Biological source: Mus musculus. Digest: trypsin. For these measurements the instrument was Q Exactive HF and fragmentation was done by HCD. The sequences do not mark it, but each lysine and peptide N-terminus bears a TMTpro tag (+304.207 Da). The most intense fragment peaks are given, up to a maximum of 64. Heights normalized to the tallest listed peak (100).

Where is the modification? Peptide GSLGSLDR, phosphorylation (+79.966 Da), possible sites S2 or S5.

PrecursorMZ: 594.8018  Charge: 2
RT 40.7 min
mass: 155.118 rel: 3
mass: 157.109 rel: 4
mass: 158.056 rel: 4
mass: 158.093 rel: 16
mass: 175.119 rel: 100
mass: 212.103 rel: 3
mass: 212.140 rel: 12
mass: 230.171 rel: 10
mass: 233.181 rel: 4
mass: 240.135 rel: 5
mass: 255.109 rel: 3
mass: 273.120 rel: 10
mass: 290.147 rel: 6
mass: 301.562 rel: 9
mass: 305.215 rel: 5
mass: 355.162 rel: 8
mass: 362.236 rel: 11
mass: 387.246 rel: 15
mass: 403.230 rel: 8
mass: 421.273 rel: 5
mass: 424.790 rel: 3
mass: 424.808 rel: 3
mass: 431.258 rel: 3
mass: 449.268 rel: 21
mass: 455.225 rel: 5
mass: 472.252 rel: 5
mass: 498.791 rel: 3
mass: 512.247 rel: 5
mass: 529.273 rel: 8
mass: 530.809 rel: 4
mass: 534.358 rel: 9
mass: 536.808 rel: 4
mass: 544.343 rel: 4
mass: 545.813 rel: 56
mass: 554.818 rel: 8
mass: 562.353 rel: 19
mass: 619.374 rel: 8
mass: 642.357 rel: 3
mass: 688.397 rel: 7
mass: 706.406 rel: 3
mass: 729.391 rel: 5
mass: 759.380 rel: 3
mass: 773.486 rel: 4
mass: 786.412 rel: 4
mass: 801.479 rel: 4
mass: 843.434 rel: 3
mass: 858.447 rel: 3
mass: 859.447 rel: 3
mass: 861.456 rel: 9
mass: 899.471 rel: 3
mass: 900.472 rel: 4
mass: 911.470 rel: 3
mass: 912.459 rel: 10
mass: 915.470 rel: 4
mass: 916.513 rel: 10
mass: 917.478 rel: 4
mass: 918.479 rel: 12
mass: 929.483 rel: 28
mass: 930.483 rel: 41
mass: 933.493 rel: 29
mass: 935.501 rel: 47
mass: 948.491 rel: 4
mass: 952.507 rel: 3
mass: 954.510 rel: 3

The peptide is GSLGS(+79.97)LDR, with the modification on S5. A fit to b2+ at 449.268, b3+ at 562.353 and b4+ at 619.374 is obtained with S5 and not with S2.

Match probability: 99%
Peak annotations:
* 157.109 = y1-H2O+
* 158.093 = y1-NH3+
* 175.119 = y1+
* 273.120 = y2-NH3+
* 290.147 = y2+
* 305.215 = whole tag
* 362.236 = b1+
* 403.230 = y3+
* 421.273 = a2+
* 431.258 = b2-H2O+
* 449.268 = b2+
* 472.252 = y4-H3PO4+
* 529.273 = y5-H3PO4+
* 534.358 = a3+
* 544.343 = b3-H2O+
* 545.813 = precursor-H3PO4++
* 562.353 = b3+
* 619.374 = b4+
* 642.357 = y6-H3PO4+
* 688.397 = b5-H3PO4+
* 729.391 = y7-H3PO4+
* 801.479 = b6-H3PO4+
* 916.513 = b7-H3PO4+